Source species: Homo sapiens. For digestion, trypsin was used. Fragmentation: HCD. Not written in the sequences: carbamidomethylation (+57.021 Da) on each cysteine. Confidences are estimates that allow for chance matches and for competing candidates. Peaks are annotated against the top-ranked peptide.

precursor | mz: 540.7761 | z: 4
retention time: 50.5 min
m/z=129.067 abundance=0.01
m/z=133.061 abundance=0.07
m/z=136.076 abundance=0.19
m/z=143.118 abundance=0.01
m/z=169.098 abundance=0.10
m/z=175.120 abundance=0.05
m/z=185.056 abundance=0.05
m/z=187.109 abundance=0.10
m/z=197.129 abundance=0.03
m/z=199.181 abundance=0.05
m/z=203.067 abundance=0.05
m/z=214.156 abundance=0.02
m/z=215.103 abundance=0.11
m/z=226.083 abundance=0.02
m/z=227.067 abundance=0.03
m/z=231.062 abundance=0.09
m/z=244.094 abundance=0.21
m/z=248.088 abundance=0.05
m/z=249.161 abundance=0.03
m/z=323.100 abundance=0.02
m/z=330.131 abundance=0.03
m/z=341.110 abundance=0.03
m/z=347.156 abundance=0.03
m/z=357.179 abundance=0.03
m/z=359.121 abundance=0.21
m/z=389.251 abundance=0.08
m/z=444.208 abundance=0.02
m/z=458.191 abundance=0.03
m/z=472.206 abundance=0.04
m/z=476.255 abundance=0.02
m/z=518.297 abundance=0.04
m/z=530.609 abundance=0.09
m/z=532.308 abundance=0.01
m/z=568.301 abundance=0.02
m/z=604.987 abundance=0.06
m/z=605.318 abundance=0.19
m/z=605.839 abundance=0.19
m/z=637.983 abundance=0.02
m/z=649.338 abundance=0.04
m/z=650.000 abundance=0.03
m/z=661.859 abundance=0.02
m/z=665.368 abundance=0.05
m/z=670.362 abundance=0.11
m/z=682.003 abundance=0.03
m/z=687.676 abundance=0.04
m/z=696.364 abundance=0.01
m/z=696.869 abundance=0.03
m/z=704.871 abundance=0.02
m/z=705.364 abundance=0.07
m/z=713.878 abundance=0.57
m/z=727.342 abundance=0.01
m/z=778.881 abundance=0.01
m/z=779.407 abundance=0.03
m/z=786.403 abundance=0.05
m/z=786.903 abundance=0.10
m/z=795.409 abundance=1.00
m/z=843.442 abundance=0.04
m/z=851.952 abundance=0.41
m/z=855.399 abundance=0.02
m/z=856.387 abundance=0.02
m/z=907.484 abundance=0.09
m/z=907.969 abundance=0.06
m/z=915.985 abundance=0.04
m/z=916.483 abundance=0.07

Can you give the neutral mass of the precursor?
The expression (m/z − 1.00728) × 4 evaluates to 2159.075 Da.

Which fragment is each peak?
* 136.08 = Y immonium
* 175.12 = y1
* 187.11 = a2
* 203.07 = int. DD-CO
* 215.10 = b2
* 231.06 = int. DD
* 244.09 = int. DQ
* 330.13 = b3
* 357.18 = int. DQI
* 359.12 = int. DDQ
* 389.25 = y3
* 458.19 = b4
* 472.21 = int. DDQI
* 476.26 = y11+++
* 518.30 = y4
* 530.61 = y12+++
* 532.31 = y8++
* 568.30 = y13+++
* 605.84 = y9++
* 649.34 = y15+++
* 665.37 = y5
* 670.36 = y10++
* 687.68 = y16+++
* 704.87 = y11-H2O++
* 705.36 = y11-NH3++
* 713.88 = y11++
* 779.41 = y6
* 786.40 = y12-H2O++
* 786.90 = y12-NH3++
* 795.41 = y12++
* 843.44 = y13-NH3++
* 851.95 = y13++
* 915.99 = y14++
* 916.48 = y14++ iso1

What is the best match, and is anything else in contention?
{"VDDQIYSEFRKNFETLR": 0.99}